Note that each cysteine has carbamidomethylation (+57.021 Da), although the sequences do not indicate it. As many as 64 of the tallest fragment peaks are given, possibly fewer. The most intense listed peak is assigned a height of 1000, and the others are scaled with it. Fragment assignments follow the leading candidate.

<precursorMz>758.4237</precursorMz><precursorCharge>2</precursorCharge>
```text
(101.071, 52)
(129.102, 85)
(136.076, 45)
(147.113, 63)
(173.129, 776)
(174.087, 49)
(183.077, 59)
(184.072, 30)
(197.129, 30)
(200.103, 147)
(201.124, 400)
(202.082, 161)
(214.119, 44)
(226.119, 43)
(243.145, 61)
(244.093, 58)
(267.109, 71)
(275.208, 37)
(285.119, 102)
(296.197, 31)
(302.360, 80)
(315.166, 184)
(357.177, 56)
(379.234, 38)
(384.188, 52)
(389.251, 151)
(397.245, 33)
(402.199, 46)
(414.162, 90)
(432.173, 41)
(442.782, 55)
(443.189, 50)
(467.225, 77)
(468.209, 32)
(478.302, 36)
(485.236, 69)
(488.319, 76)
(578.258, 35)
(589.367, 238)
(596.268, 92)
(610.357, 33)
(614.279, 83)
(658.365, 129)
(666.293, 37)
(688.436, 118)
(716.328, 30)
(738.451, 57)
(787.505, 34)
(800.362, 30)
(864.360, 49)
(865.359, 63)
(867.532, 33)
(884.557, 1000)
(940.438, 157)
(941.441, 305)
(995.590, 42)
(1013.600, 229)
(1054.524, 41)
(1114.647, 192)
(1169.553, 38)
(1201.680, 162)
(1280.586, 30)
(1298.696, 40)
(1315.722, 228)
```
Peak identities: 147.113 is y_1 +K; 275.208 is y_2 +K; 389.251 is y_3 +N; 488.319 is y_4 +V; 589.367 is y_5 +T; 688.436 is y_6 +V; 787.505 is y_7 +V; 884.557 is y_8 +P; 442.782 is y_8^2; 1013.600 is y_9 +E; 1114.647 is y_10 +T; 1201.680 is y_11 +S; 1315.722 is y_12 +N; 658.365 is y_12^2; 201.124 is b_2 +TV; 315.166 is b_3 +N; 402.199 is b_4 +S; 129.102 is y_1-H2O; 867.532 is y_8-NH3; 995.590 is y_9-H2O; 1298.696 is y_12-NH3; 384.188 is b_4-H2O; 485.236 is b_5-H2O; 614.279 is b_6-H2O; 173.129 is a_2; 174.087 is internal NS-CO; 184.072 is internal NS-H2O; 197.129 is internal PV; 202.082 is internal NS; 214.119 is internal VN; 243.145 is internal NK; 296.197 is internal PVV; 397.245 is internal PVVT; 432.173 is internal NSTE; 610.357 is internal PVVTVN
Best match: TVNSTEPVVTVNKK
Reliability: 99%
Elemental formula: C65H114N18O23 | Monoisotopic mass: 1514.8304 Da | Mass error: +1.6 ppm | Cleavages seen: 12 of 13 | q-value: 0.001

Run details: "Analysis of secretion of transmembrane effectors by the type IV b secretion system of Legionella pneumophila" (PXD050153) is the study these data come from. The analysed material came from Legionella pneumophila. Proteins were proteolysed with trypsin. Recorded with HCD fragmentation (instrument: Q Exactive).